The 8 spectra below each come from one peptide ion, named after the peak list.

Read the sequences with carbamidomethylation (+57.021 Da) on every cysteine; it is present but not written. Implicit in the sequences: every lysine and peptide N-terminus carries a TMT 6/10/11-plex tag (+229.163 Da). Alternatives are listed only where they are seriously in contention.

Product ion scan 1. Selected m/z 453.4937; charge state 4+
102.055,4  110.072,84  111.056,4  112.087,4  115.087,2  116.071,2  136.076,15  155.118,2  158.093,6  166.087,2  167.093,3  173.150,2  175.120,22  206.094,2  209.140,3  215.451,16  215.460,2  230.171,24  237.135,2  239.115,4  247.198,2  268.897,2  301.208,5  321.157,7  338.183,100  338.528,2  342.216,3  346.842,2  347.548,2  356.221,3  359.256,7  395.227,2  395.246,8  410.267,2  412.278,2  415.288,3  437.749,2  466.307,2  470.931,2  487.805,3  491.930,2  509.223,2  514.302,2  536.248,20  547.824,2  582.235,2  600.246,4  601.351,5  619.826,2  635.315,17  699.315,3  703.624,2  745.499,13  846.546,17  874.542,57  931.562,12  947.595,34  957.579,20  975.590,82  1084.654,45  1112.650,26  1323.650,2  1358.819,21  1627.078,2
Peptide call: ASKETHVM(ox)DYR [confident, 99%]
PTMs: oxidation on M8; Monoisotopic mass: 1809.9449 Da; Precursor mass error: +0.4 ppm; Bond coverage: 8 of 10; Source protein: Proteasome activator complex subunit 2 (PSME2, Q9UL46); Protein's organism: Homo sapiens
Peak labels:
102.055,4 [imm E]  110.072,84 [imm H]  111.056,4 [none]  112.087,4 [imm R-NH3]  115.087,2 [none]  116.071,2 [none]  136.076,15 [imm Y]  155.118,2 [none]  158.093,6 [y1-NH3]  166.087,2 [none]  167.093,3 [none]  173.150,2 [none]  175.120,22 [y1]  206.094,2 [none]  209.140,3 [int(HV-CO)]  215.451,16 [none]  215.460,2 [none]  230.171,24 [tag ion]  237.135,2 [int(HV)]  239.115,4 [int(TH)]  247.198,2 [none]  268.897,2 [none]  301.208,5 [b1]  321.157,7 [y2-NH3]  338.183,100 [y2]  338.528,2 [none]  342.216,3 [none]  346.842,2 [none]  347.548,2 [none]  356.221,3 [none]  359.256,7 [none]  395.227,2 [none]  395.246,8 [none]  410.267,2 [none]  412.278,2 [none]  415.288,3 [none]  437.749,2 [none]  466.307,2 [none]  470.931,2 [none]  487.805,3 [none]  491.930,2 [b9(3+)]  509.223,2 [none]  514.302,2 [none]  536.248,20 [y4-CH4SO]  547.824,2 [b6-H2O(2+)]  582.235,2 [y4-H2O]  600.246,4 [y4]  601.351,5 [none]  619.826,2 [none]  635.315,17 [y5-CH4SO]  699.315,3 [y5]  703.624,2 [none]  745.499,13 [b3]  846.546,17 [a4]  874.542,57 [b4]  931.562,12 [none]  947.595,34 [a5]  957.579,20 [b5-H2O]  975.590,82 [b5]  1084.654,45 [a6]  1112.650,26 [b6]  1323.650,2 [none]  1358.819,21 [none]  1627.078,2 [none]

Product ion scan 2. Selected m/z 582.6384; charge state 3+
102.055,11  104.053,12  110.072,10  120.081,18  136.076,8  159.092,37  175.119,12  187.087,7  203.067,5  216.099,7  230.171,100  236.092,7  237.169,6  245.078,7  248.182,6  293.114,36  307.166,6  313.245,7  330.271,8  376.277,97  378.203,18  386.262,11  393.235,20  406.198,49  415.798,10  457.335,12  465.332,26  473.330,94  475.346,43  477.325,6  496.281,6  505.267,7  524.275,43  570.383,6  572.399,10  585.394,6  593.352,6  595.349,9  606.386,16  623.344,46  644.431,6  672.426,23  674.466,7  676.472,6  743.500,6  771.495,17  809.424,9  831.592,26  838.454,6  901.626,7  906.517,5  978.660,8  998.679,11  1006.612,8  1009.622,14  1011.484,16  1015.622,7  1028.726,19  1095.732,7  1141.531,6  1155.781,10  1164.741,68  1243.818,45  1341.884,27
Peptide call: YMVWSDEMVK [confident, 99%]
PTMs: only the fixed ones; Monoisotopic mass: 1744.8934 Da; Precursor mass error: -0.0 ppm; Bond coverage: 8 of 9; Source protein: GDP-fucose protein O-fucosyltransferase 1 (POFUT1, Q9H488); Protein's organism: Homo sapiens
Peak labels:
102.055,11 [imm E]  104.053,12 [imm M]  110.072,10 [none]  120.081,18 [none]  136.076,8 [imm Y]  159.092,37 [imm W]  175.119,12 [none]  187.087,7 [none]  203.067,5 [none]  216.099,7 [none]  230.171,100 [tag ion]  236.092,7 [none]  237.169,6 [none]  245.078,7 [none]  248.182,6 [none]  293.114,36 [none]  307.166,6 [none]  313.245,7 [none]  330.271,8 [none]  376.277,97 [y1]  378.203,18 [none]  386.262,11 [none]  393.235,20 [b1]  406.198,49 [none]  415.798,10 [none]  457.335,12 [y2-H2O]  465.332,26 [none]  473.330,94 [none]  475.346,43 [y2]  477.325,6 [none]  496.281,6 [a2]  505.267,7 [none]  524.275,43 [b2]  570.383,6 [none]  572.399,10 [none]  585.394,6 [none]  593.352,6 [none]  595.349,9 [a3]  606.386,16 [y3]  623.344,46 [b3]  644.431,6 [none]  672.426,23 [none]  674.466,7 [none]  676.472,6 [none]  743.500,6 [none]  771.495,17 [none]  809.424,9 [b4]  831.592,26 [none]  838.454,6 [none]  901.626,7 [none]  906.517,5 [none]  978.660,8 [none]  998.679,11 [none]  1006.612,8 [none]  1009.622,14 [none]  1011.484,16 [b6]  1015.622,7 [none]  1028.726,19 [none]  1095.732,7 [none]  1141.531,6 [none]  1155.781,10 [none]  1164.741,68 [none]  1243.818,45 [none]  1341.884,27 [none]

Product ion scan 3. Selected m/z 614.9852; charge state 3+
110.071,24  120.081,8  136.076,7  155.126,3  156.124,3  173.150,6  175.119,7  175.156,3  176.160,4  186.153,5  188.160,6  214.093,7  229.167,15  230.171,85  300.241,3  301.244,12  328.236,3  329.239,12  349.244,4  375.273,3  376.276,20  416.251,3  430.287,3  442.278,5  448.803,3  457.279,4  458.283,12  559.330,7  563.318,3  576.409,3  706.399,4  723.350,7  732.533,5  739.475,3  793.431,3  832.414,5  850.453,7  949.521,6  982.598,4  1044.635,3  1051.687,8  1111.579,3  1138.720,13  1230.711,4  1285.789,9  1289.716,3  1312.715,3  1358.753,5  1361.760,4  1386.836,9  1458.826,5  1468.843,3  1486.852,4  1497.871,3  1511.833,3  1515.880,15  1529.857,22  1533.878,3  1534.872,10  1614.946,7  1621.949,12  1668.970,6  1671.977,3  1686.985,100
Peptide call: WFCHIQHYPGIR [fairly confident, 90%]
PTMs: only the fixed ones; Monoisotopic mass: 1841.9351 Da; Precursor mass error: -0.7 ppm; Bond coverage: 5 of 11; Source protein: Eukaryotic translation elongation factor 1 epsilon-1 (EEF1E1, O43324); Protein's organism: Homo sapiens
Peak labels:
110.071,24 [imm H]  120.081,8 [imm F]  136.076,7 [imm Y]  155.126,3 [none]  156.124,3 [none]  173.150,6 [none]  175.119,7 [y1]  175.156,3 [none]  176.160,4 [none]  186.153,5 [none]  188.160,6 [none]  214.093,7 [none]  229.167,15 [none]  230.171,85 [tag ion]  300.241,3 [none]  301.244,12 [none]  328.236,3 [none]  329.239,12 [none]  349.244,4 [none]  375.273,3 [none]  376.276,20 [none]  416.251,3 [b1]  430.287,3 [none]  442.278,5 [y4]  448.803,3 [none]  457.279,4 [none]  458.283,12 [none]  559.330,7 [none]  563.318,3 [b2]  576.409,3 [none]  706.399,4 [none]  723.350,7 [b3]  732.533,5 [none]  739.475,3 [none]  793.431,3 [none]  832.414,5 [none]  850.453,7 [none]  949.521,6 [none]  982.598,4 [none]  1044.635,3 [none]  1051.687,8 [none]  1111.579,3 [none]  1138.720,13 [none]  1230.711,4 [none]  1285.789,9 [none]  1289.716,3 [none]  1312.715,3 [none]  1358.753,5 [none]  1361.760,4 [none]  1386.836,9 [none]  1458.826,5 [none]  1468.843,3 [none]  1486.852,4 [none]  1497.871,3 [none]  1511.833,3 [none]  1515.880,15 [none]  1529.857,22 [none]  1533.878,3 [none]  1534.872,10 [none]  1614.946,7 [none]  1621.949,12 [none]  1668.970,6 [none]  1671.977,3 [none]  1686.985,100 [none]

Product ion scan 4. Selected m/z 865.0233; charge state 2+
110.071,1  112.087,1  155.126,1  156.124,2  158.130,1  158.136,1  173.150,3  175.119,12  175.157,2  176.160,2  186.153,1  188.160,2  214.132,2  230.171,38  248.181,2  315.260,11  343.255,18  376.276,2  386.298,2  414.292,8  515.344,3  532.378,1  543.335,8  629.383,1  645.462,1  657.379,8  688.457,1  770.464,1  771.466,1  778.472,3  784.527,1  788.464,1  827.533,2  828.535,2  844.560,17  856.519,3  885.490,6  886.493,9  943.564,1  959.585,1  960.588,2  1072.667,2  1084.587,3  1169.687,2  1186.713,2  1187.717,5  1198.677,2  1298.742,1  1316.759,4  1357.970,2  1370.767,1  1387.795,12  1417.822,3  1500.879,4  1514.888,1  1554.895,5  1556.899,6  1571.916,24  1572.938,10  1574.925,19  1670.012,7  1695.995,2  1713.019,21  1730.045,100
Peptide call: LAENIDAQLKR [confident, 99%]
PTMs: only the fixed ones; Monoisotopic mass: 1728.0300 Da; Precursor mass error: +1.2 ppm; Bond coverage: 9 of 10; Source protein: Nuclear pore glycoprotein p62 (NUP62, P37198); Protein's organism: Homo sapiens
Peak labels:
110.071,1 [none]  112.087,1 [imm R-NH3]  155.126,1 [none]  156.124,2 [none]  158.130,1 [none]  158.136,1 [none]  173.150,3 [none]  175.119,12 [y1]  175.157,2 [none]  176.160,2 [none]  186.153,1 [none]  188.160,2 [none]  214.132,2 [none]  230.171,38 [tag ion]  248.181,2 [none]  315.260,11 [a1]  343.255,18 [b1]  376.276,2 [none]  386.298,2 [a2]  414.292,8 [b2]  515.344,3 [a3]  532.378,1 [y2]  543.335,8 [b3]  629.383,1 [a4]  645.462,1 [y3]  657.379,8 [b4]  688.457,1 [none]  770.464,1 [b5]  771.466,1 [none]  778.472,3 [none]  784.527,1 [none]  788.464,1 [none]  827.533,2 [y5-NH3]  828.535,2 [none]  844.560,17 [y5]  856.519,3 [p-NH3(2+)]  885.490,6 [b6]  886.493,9 [none]  943.564,1 [none]  959.585,1 [y6]  960.588,2 [none]  1072.667,2 [y7]  1084.587,3 [b8]  1169.687,2 [y8-NH3]  1186.713,2 [y8]  1187.717,5 [none]  1198.677,2 [none]  1298.742,1 [none]  1316.759,4 [none]  1357.970,2 [none]  1370.767,1 [none]  1387.795,12 [none]  1417.822,3 [none]  1500.879,4 [none]  1514.888,1 [none]  1554.895,5 [none]  1556.899,6 [none]  1571.916,24 [none]  1572.938,10 [none]  1574.925,19 [none]  1670.012,7 [none]  1695.995,2 [none]  1713.019,21 [none]  1730.045,100 [none]

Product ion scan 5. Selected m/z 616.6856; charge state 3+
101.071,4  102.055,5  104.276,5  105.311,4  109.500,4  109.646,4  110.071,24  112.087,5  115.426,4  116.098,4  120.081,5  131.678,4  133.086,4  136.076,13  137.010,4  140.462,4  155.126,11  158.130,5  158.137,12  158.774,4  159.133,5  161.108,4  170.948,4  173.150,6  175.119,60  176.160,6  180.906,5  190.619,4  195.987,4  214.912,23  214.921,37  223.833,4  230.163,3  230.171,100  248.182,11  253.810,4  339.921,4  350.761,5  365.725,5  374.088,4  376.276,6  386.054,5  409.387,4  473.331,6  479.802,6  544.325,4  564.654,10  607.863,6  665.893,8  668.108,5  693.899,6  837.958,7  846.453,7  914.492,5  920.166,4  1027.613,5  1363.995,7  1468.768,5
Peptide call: KLEEELEGMRR [fairly confident, 90%]
PTMs: only the fixed ones; Monoisotopic mass: 1847.0341 Da; Precursor mass error: +0.5 ppm; Bond coverage: 5 of 10; Source protein: Desmoplakin (DSP, P15924); Protein's organism: Homo sapiens
Peak labels:
101.071,4 [none]  102.055,5 [imm E]  104.276,5 [none]  105.311,4 [none]  109.500,4 [none]  109.646,4 [none]  110.071,24 [none]  112.087,5 [imm R-NH3]  115.426,4 [none]  116.098,4 [none]  120.081,5 [none]  131.678,4 [none]  133.086,4 [none]  136.076,13 [none]  137.010,4 [none]  140.462,4 [none]  155.126,11 [none]  158.130,5 [none]  158.137,12 [none]  158.774,4 [none]  159.133,5 [none]  161.108,4 [none]  170.948,4 [none]  173.150,6 [none]  175.119,60 [y1]  176.160,6 [none]  180.906,5 [none]  190.619,4 [none]  195.987,4 [none]  214.912,23 [none]  214.921,37 [none]  223.833,4 [none]  230.163,3 [none]  230.171,100 [tag ion]  248.182,11 [none]  253.810,4 [none]  339.921,4 [none]  350.761,5 [b2(2+)]  365.725,5 [none]  374.088,4 [none]  376.276,6 [none]  386.054,5 [none]  409.387,4 [none]  473.331,6 [none]  479.802,6 [b4(2+)]  544.325,4 [b5(2+)]  564.654,10 [none]  607.863,6 [none]  665.893,8 [none]  668.108,5 [none]  693.899,6 [b8(2+)]  837.958,7 [none]  846.453,7 [none]  914.492,5 [none]  920.166,4 [none]  1027.613,5 [none]  1363.995,7 [none]  1468.768,5 [none]

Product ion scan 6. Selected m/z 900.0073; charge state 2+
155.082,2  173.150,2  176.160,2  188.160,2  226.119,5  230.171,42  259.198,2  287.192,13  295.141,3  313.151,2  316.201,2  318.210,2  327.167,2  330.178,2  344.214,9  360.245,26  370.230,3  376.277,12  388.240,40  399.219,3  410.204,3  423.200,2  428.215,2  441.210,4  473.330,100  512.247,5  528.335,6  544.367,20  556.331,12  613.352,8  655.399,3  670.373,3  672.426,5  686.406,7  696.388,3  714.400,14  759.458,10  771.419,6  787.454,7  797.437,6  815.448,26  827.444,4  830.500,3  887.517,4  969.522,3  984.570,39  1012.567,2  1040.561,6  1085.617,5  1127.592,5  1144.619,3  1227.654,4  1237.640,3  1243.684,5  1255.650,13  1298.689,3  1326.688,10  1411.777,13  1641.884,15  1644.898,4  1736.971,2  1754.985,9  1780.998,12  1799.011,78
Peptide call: GTPAGTTPGASQAPK [confident, 99%]
PTMs: only the fixed ones; Monoisotopic mass: 1797.9991 Da; Precursor mass error: +0.5 ppm; Bond coverage: 13 of 14; Source protein: Mitotic interactor and substrate of PLK1 (MISP, Q8IVT2); Protein's organism: Homo sapiens
Peak labels:
155.082,2 [int(PG)]  173.150,2 [none]  176.160,2 [none]  188.160,2 [none]  226.119,5 [int(PAG)]  230.171,42 [tag ion]  259.198,2 [a1]  287.192,13 [b1]  295.141,3 [none]  313.151,2 [int(PGAS)]  316.201,2 [none]  318.210,2 [none]  327.167,2 [int(TPAG)]  330.178,2 [none]  344.214,9 [none]  360.245,26 [a2]  370.230,3 [b2-H2O]  376.277,12 [y1]  388.240,40 [b2]  399.219,3 [none]  410.204,3 [none]  423.200,2 [none]  428.215,2 [int(PAGTT)]  441.210,4 [int(PGASQ)]  473.330,100 [y2]  512.247,5 [int(PGASQA)]  528.335,6 [a4]  544.367,20 [y3]  556.331,12 [b4]  613.352,8 [b5]  655.399,3 [y4-NH3]  670.373,3 [none]  672.426,5 [y4]  686.406,7 [a6]  696.388,3 [b6-H2O]  714.400,14 [b6]  759.458,10 [y5]  771.419,6 [none]  787.454,7 [a7]  797.437,6 [b7-H2O]  815.448,26 [b7]  827.444,4 [none]  830.500,3 [y6]  887.517,4 [y7]  969.522,3 [b9]  984.570,39 [y8]  1012.567,2 [a10]  1040.561,6 [b10]  1085.617,5 [y9]  1127.592,5 [b11]  1144.619,3 [none]  1227.654,4 [a12]  1237.640,3 [b12-H2O]  1243.684,5 [y11]  1255.650,13 [b12]  1298.689,3 [a13]  1326.688,10 [b13]  1411.777,13 [y13]  1641.884,15 [none]  1644.898,4 [none]  1736.971,2 [none]  1754.985,9 [none]  1780.998,12 [none]  1799.011,78 [p]

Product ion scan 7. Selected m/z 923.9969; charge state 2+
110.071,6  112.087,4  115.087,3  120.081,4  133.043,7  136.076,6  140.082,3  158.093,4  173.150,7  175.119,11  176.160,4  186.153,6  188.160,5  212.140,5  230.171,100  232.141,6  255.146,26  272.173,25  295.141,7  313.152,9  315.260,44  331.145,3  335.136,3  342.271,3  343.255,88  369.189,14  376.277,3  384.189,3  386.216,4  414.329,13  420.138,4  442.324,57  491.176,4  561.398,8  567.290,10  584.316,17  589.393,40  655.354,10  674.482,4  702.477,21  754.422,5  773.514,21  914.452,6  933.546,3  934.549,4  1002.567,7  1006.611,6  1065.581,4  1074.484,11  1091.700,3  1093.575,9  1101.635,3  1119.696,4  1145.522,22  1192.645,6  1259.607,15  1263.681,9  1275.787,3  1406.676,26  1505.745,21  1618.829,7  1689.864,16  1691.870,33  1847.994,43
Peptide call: LVFLACCVAPTNPR [confident, 99%]
PTMs: only the fixed ones; Monoisotopic mass: 1845.9796 Da; Precursor mass error: -0.2 ppm; Bond coverage: 12 of 13; Source protein: DNA replication licensing factor MCM6 (MCM6, Q14566); Protein's organism: Homo sapiens
Peak labels:
110.071,6 [none]  112.087,4 [imm R-NH3]  115.087,3 [none]  120.081,4 [imm F]  133.043,7 [imm C(cam)]  136.076,6 [none]  140.082,3 [none]  158.093,4 [y1-NH3]  173.150,7 [none]  175.119,11 [y1]  176.160,4 [none]  186.153,6 [none]  188.160,5 [none]  212.140,5 [none]  230.171,100 [tag ion]  232.141,6 [none]  255.146,26 [y2-NH3]  272.173,25 [y2]  295.141,7 [int(PTN-H2O)]  313.152,9 [int(PTN)]  315.260,44 [a1]  331.145,3 [int(CVA)]  335.136,3 [none]  342.271,3 [none]  343.255,88 [b1]  369.189,14 [y3-NH3]  376.277,3 [none]  384.189,3 [int(APTN)]  386.216,4 [y3]  414.329,13 [a2]  420.138,4 [int(CCV)]  442.324,57 [b2]  491.176,4 [int(ACCV)]  561.398,8 [a3]  567.290,10 [y5-NH3]  584.316,17 [y5]  589.393,40 [b3]  655.354,10 [y6]  674.482,4 [a4]  702.477,21 [b4]  754.422,5 [y7]  773.514,21 [b5]  914.452,6 [y8]  933.546,3 [b6]  934.549,4 [none]  1002.567,7 [none]  1006.611,6 [none]  1065.581,4 [a7]  1074.484,11 [y9]  1091.700,3 [none]  1093.575,9 [b7]  1101.635,3 [none]  1119.696,4 [none]  1145.522,22 [y10]  1192.645,6 [b8]  1259.607,15 [none]  1263.681,9 [b9]  1275.787,3 [none]  1406.676,26 [none]  1505.745,21 [none]  1618.829,7 [none]  1689.864,16 [none]  1691.870,33 [none]  1847.994,43 [none]

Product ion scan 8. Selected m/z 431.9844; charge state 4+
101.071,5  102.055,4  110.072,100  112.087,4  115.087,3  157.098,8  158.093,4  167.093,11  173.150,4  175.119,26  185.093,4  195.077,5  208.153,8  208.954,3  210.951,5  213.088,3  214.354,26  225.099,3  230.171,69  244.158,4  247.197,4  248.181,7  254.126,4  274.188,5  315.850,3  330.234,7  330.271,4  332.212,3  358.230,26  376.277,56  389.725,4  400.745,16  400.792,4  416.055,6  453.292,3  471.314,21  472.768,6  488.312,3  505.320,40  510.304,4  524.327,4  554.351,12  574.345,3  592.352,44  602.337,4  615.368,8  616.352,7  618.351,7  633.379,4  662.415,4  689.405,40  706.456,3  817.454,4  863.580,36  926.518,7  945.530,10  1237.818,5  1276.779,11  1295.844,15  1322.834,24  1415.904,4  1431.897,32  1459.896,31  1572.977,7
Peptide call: QLM(ox)HSGHPSEK [confident, 99%]
PTMs: oxidation on M3; Monoisotopic mass: 1723.9081 Da; Precursor mass error: +0.2 ppm; Bond coverage: 7 of 10; Source protein: Spectrin beta chain, non-erythrocytic 1 (SPTBN1, Q01082); Protein's organism: Homo sapiens
Peak labels:
101.071,5 [imm Q]  102.055,4 [imm E]  110.072,100 [imm H]  112.087,4 [none]  115.087,3 [none]  157.098,8 [int(PS-CO)]  158.093,4 [none]  167.093,11 [none]  173.150,4 [none]  175.119,26 [none]  185.093,4 [int(PS)]  195.077,5 [none]  208.153,8 [none]  208.954,3 [none]  210.951,5 [none]  213.088,3 [none]  214.354,26 [none]  225.099,3 [int(HS)]  230.171,69 [tag ion]  244.158,4 [y2-H2O(2+)]  247.197,4 [none]  248.181,7 [none]  254.126,4 [none]  274.188,5 [none]  315.850,3 [none]  330.234,7 [a1]  330.271,4 [none]  332.212,3 [none]  358.230,26 [b1]  376.277,56 [y1]  389.725,4 [none]  400.745,16 [none]  400.792,4 [none]  416.055,6 [none]  453.292,3 [none]  471.314,21 [b2]  472.768,6 [none]  488.312,3 [none]  505.320,40 [y2]  510.304,4 [none]  524.327,4 [none]  554.351,12 [b3-CH4SO]  574.345,3 [y3-H2O]  592.352,44 [y3]  602.337,4 [none]  615.368,8 [none]  616.352,7 [none]  618.351,7 [b3]  633.379,4 [none]  662.415,4 [none]  689.405,40 [y4]  706.456,3 [none]  817.454,4 [none]  863.580,36 [none]  926.518,7 [none]  945.530,10 [none]  1237.818,5 [none]  1276.779,11 [none]  1295.844,15 [none]  1322.834,24 [none]  1415.904,4 [none]  1431.897,32 [none]  1459.896,31 [none]  1572.977,7 [none]

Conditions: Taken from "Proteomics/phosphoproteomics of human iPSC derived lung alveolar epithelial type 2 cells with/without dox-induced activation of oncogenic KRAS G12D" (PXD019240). Sample organism: Homo sapiens. Protein cleavage by trypsin. Run on Q Exactive HF-X. The software merged each recognised isotope cluster into one peak at charge 1.